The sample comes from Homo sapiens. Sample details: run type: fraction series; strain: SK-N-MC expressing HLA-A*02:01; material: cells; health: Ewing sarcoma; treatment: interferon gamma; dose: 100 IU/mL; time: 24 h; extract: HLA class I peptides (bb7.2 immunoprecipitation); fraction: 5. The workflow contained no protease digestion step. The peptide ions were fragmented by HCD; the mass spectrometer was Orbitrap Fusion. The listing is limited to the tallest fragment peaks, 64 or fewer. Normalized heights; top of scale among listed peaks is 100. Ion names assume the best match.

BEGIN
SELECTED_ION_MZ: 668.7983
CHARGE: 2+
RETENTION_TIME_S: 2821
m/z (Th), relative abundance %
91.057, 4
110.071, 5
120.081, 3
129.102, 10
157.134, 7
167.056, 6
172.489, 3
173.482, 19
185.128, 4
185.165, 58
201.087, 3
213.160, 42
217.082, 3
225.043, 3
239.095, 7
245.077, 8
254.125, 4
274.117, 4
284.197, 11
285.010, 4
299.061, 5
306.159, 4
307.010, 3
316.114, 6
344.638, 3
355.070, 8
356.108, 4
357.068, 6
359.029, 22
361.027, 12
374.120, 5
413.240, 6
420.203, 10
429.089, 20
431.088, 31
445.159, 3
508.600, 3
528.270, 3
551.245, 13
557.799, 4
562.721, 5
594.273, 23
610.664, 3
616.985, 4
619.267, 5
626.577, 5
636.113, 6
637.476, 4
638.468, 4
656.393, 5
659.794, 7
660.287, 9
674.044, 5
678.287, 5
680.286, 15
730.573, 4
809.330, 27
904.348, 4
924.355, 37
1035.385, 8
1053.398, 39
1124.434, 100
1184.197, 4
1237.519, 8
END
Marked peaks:
306.159 y2
420.203 y3
551.245 y4
680.286 y5
809.330 y6
924.355 y7
1053.398 y8
1124.434 y9
562.721 y9^2
1237.519 y10
619.267 y10^2
213.160 b2
284.197 b3
413.240 b4
528.270 b5
594.273 b10^2
1035.385 y8-H2O
185.165 a2
659.794 precursor-H2O^2
660.287 precursor-NH3^2
157.134 int LA-CO
185.128 int LA
201.087 int AE
217.082 int ED-CO
245.077 int ED
316.114 int AED
356.108 int EDE-H2O
374.120 int EDE
445.159 int AEDE
Peptide call: VLAEDEEMNRM
Probability: 99%
Chemical formula: C53H89N15O21S2 | Theoretical neutral mass: 1335.5799 Da | Precursor mass error: +1.6 ppm | Share of listed intensity explained: 66% | Precursor neutral mass: 1335.582 Da